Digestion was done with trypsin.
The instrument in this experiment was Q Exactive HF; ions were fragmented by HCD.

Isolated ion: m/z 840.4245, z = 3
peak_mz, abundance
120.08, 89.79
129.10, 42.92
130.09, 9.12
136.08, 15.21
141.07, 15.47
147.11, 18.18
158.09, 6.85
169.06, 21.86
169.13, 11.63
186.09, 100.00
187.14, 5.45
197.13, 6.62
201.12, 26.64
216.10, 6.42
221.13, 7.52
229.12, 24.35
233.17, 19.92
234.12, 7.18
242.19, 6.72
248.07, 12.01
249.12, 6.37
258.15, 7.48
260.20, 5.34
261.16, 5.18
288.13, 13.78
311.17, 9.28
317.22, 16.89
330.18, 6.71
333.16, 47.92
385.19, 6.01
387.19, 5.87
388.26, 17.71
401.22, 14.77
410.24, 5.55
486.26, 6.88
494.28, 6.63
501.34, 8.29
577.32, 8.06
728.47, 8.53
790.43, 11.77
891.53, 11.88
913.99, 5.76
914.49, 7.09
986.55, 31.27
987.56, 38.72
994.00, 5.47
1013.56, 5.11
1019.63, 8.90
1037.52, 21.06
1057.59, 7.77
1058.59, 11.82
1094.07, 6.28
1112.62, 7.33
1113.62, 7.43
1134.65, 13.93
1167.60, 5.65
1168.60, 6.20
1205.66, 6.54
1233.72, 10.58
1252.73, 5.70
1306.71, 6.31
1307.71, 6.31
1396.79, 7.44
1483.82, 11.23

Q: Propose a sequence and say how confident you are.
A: ANFISC(cam)SQQSYVDKYNLLAGLK
Probability: 99%

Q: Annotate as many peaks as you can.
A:
  186.09 b2
  120.08 imm(F)
  333.16 b3
  129.10 y1-H2O
  201.12 int IS
  169.06 b2-NH3
  1037.52 y18 2+
  233.17 int FI-CO
  147.11 y1
  388.26 y4
  317.22 y3
  136.08 imm(Y)
  1134.65 y10
  248.07 int SC(cam)
  891.53 y8
  1483.82 y13
  1233.72 y11
  130.09 y1-NH3
  1019.63 y9
  728.47 y7
  501.34 y5
  1396.79 y12
  914.49 y16 2+ isotope
  158.09 a2
  242.19 y2-H2O
  216.10 int SQ
  1094.07 y19 2+
  913.99 y16 2+
  1167.60 y20 2+
  994.00 y17 2+
  260.20 y2
  261.16 int FI
Apparently also in the isolation window: VETGVLKPGMVVTFAPVNVTTEVK, 3+, precursor 839.13. Ions: b2 229.12, b4 387.19, b5 486.26, y5 577.32, y7 790.43, y9 986.55, y10 1057.59